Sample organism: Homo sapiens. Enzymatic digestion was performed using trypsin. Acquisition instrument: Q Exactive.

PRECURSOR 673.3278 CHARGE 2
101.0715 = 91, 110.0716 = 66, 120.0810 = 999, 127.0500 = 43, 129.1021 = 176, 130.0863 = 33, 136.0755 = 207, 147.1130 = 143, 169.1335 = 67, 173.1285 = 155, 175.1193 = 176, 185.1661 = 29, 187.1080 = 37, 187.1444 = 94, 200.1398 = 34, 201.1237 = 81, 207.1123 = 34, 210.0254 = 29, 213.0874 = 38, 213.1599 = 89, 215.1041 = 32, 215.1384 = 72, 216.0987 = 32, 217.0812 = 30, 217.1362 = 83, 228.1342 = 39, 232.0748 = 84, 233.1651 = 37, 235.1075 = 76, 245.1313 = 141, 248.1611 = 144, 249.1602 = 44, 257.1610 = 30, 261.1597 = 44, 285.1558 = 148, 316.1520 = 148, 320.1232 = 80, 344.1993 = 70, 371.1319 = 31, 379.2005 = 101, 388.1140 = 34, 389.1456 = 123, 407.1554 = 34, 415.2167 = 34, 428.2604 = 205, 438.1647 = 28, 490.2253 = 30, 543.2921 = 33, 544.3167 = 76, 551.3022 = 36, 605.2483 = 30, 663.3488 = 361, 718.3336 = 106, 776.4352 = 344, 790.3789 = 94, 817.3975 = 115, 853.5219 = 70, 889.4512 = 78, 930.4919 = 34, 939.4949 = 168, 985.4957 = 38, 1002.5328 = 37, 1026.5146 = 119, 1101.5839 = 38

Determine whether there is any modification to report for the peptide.
No, nothing to report.

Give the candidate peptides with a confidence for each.
  GDFSYIGNLMTK	firm

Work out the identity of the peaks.
147.1130: y1 | 248.1611: y2 | 379.2005: y3 | 663.3488: y6 | 776.4352: y7 | 939.4949: y8 | 320.1232: b3 | 407.1554: b4 | 129.1021: y1-H2O | 130.0863: y1-NH3 | 389.1456: b4-H2O | 200.1398: int. NL-CO | 207.1123: int. FS-CO | 217.1362: int. LM-CO | 228.1342: int. NL | 235.1075: int. FS | 245.1313: int. LM | 285.1558: int. IGN | 120.0810: F immonium | 136.0755: Y immonium